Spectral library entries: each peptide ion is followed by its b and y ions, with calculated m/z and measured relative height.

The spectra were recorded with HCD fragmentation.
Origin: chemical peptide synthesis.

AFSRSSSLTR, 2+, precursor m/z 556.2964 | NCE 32
175.119 100 y1
219.113 32 b2
276.167 10 y2
306.145 8 b3
362.175 3 b7++
389.251 5 y3
403.728 5 y7++
447.244 17 y8++
462.246 17 b4
469.241 9 b9++
476.283 7 y4
520.778 8 y9++
563.315 20 y5
636.310 5 b6
650.347 60 y6
723.342 21 b7
836.426 42 b8
937.474 47 b9

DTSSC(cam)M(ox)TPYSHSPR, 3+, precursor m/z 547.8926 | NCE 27
175.119 1 y1
217.082 22 b2
248.635 1 y4++
272.172 4 y2
292.151 1 y5++
304.114 1 b3
359.204 5 y3
373.683 1 y6++
422.209 8 y7++
472.733 6 y8++
496.263 3 y4
546.251 11 y9++
583.295 4 y5
626.266 27 y10++
669.782 41 y11++
713.298 100 y12++
746.358 1 y6
763.822 1 y13++
799.260 1 b7
843.411 11 y7
944.458 3 y8
1091.494 1 y9

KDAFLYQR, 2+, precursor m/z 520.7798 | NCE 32
175.119 12 y1
244.129 12 b2
303.178 5 y2
315.166 6 b3
363.700 1 y5++
462.235 3 b4
466.241 24 y3
575.319 4 b5
579.325 33 y4
726.393 32 y5
738.382 2 b6
797.430 70 y6
866.441 1 b7
912.457 100 y7